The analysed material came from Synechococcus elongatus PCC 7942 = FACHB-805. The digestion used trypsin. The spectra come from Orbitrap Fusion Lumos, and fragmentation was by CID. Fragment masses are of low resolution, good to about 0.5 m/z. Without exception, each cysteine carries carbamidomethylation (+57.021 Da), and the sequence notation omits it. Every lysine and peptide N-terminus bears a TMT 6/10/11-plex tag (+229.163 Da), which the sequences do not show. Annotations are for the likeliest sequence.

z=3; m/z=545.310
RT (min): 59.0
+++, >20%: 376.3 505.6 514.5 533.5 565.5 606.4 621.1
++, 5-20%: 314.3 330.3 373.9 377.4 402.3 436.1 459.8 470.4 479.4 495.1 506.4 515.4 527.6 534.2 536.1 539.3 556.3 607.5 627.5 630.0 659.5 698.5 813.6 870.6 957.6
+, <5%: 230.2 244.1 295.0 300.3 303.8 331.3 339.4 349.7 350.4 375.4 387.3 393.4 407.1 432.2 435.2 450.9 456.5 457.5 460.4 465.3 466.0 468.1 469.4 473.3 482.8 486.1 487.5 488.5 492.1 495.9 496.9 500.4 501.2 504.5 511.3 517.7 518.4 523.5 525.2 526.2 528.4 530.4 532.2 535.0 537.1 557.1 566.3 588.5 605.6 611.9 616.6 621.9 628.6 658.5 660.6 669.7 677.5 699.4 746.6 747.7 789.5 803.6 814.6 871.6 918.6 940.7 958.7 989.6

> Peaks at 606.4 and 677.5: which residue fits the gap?
The peaks are 71.1 apart, matching alanine (A) with residue mass 71.0.

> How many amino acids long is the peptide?
Residues: 12.

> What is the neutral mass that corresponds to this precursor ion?
Computed: 1632.908 Da. Method: (m/z − 1.00728) × 3.

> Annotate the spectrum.
m/z 376.3: y1
m/z 606.4: y3
m/z 677.5: y4
m/z 504.5: y8²⁺
m/z 514.5: b3
m/z 627.5: b4
m/z 698.5: b5
m/z 813.6: b6
m/z 870.6: b7
m/z 436.1: b7²⁺
m/z 957.6: b8
m/z 479.4: b8²⁺
m/z 565.5: b10²⁺
m/z 630.0: b11²⁺
m/z 588.5: y3-H2O
m/z 659.5: y4-H2O
m/z 402.3: y6-H2O²⁺
m/z 470.4: b8-H2O²⁺
m/z 621.1: b11-H2O²⁺
m/z 539.3: parent-H2O³⁺
m/z 377.4: y1 M+1
m/z 515.4: b3 M+1
m/z 607.5: y3 M+1
m/z 628.6: b4 M+1
m/z 660.6: y4-H2O M+1
m/z 699.4: b5 M+1
m/z 814.6: b6 M+1
m/z 871.6: b7 M+1
m/z 958.7: b8 M+1

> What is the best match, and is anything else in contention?
GQVIADGSATEK
Chance of being right: 99%
Other candidates: none